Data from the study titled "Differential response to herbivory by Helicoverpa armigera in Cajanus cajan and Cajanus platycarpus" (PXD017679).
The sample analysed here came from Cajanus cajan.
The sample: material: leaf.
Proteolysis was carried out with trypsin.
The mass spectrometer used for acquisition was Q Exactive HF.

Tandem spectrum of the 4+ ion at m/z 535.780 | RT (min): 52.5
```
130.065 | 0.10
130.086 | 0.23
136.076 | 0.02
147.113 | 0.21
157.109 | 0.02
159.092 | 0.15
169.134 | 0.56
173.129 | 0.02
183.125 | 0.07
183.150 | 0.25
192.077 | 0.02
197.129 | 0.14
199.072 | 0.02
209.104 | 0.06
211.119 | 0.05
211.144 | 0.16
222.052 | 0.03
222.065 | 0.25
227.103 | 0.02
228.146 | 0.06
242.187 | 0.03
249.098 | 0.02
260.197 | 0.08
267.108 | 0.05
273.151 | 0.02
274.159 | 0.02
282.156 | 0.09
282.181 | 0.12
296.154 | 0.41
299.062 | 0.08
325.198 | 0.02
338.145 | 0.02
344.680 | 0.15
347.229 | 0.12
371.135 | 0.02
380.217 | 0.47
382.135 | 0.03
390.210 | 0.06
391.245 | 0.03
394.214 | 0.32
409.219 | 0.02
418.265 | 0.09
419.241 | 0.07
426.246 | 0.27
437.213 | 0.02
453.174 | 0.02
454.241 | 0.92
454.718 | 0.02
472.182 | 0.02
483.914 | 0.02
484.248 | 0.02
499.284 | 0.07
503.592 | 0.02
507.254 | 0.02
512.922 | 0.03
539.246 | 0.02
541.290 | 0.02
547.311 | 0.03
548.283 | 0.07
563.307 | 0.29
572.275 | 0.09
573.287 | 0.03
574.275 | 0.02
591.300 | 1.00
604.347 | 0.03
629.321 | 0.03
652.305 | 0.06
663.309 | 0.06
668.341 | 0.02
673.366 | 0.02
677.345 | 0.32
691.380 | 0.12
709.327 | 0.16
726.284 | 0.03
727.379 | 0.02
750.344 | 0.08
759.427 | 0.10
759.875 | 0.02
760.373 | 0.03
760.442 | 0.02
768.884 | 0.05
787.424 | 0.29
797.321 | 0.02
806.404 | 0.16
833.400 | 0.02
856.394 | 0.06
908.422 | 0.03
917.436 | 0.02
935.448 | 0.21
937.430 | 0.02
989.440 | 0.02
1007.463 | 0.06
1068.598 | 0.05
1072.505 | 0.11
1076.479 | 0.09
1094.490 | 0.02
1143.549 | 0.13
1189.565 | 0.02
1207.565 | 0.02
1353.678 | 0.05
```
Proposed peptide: not identified